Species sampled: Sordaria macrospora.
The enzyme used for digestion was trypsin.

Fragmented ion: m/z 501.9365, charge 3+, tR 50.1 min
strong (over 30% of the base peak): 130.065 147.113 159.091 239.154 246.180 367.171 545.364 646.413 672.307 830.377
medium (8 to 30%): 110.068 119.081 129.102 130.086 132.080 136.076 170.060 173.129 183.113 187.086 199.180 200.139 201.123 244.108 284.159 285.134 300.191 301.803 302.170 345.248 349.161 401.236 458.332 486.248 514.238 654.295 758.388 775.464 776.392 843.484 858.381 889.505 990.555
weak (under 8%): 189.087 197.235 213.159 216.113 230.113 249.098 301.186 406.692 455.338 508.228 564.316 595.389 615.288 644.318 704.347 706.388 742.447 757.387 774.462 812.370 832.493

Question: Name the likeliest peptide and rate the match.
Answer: TQHFTGWTSLVVK, probability 99%

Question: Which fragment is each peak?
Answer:
- 129.102: y1-H2O
- 130.086: y1-NH3
- 147.113: y1
- 159.091: imm(W)
- 173.129: y3^2
- 183.113: internal SL-H2O
- 189.087: internal TS
- 201.123: internal SL
- 213.159: internal LV
- 216.113: internal GW-CO
- 230.113: b2
- 244.108: internal GW
- 246.180: y2
- 284.159: internal TSL-H2O
- 285.134: internal HF
- 300.191: internal SLV
- 302.170: internal TSL
- 345.248: y3
- 349.161: b3-H2O
- 367.171: b3
- 401.236: internal TSLV
- 458.332: y4
- 486.248: a4
- 514.238: b4
- 545.364: y5
- 615.288: b5
- 644.318: a6
- 646.413: y6
- 654.295: b6-H2O
- 672.307: b6
- 832.493: y7
- 858.381: b7
- 889.505: y8
- 990.555: y9

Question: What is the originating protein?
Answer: Mannosyl-oligosaccharide glucosidase (SMACR_02532, A0A8S8ZRW4), residues 795 to 807.

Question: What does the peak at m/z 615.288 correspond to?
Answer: m/z 615.288 represents b5, namely the first 5 residues (TQHFT), charge 1+.

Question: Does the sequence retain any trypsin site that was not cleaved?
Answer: No, none.